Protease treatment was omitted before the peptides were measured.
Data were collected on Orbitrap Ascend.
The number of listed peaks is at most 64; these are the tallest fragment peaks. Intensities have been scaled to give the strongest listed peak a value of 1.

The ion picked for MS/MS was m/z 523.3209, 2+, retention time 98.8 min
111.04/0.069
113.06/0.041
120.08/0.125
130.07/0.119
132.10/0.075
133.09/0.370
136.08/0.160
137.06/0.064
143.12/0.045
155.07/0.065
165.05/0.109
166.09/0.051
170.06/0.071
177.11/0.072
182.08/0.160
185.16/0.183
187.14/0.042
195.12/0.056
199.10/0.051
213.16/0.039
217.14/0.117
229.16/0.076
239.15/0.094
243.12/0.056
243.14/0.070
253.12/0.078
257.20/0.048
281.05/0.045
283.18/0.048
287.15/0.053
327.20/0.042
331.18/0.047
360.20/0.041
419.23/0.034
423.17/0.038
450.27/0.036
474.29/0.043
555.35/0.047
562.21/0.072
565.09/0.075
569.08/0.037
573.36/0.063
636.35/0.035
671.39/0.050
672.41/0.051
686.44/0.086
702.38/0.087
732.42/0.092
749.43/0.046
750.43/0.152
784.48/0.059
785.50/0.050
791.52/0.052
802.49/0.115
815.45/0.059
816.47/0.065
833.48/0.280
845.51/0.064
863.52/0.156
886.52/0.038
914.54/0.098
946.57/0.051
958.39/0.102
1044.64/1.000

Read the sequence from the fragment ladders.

A neutral mass of 1044.627 Da follows from the precursor at m/z 523.3209 with charge 2+.

Beginning at water plus a proton (19.018), read the y ions from the C-terminus:
y1 132.10: +113.08 = L/I
y? 573.36: +441.26 = a gap that this step does not resolve
y? 686.44: +113.08 = L/I
y? 833.48: +147.04 = M(+15.99)
y? 946.57: +113.09 = L/I
From the last y ion up to MH+: 99.06 = V

b ladder as read from the N-terminus, with a proton (1.007) as the base:
b2 213.16: +212.15 = possibly L/I + V (order not shown)
b3 360.20: +147.04 = M(+15.99)
b? 672.41: +312.21 = perhaps R + R
b? 785.50: +113.09 = L/I
b? 914.54: +129.04 = E
From the last b ion to the whole peptide (MH+ - H2O): 113.08 = L/I

Across the two ladders, b 672.41 to the complement of y 573.36: 199.13 = possibly A + K (order not shown)

Together the steps give VLM(+15.99)L{199.13}LEL, with each open stretch written as its mass. L = Leu or Ile.

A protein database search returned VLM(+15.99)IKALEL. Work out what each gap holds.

199.13: KA, 199.132 by calculation
Whole peptide: calculated 1044.625 Da, measured 1044.627.

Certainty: 0.99
Marked peaks: 132.10 [y1]; 573.36 [y5]; 686.44 [y6]; 833.48 [y7]; 946.57 [y8]; 213.16 [b2]; 360.20 [b3]; 672.41 [b6]; 785.50 [b7]; 914.54 [b8]; 243.14 [y2-H2O]; 555.35 [y5-H2O]; 185.16 [a2]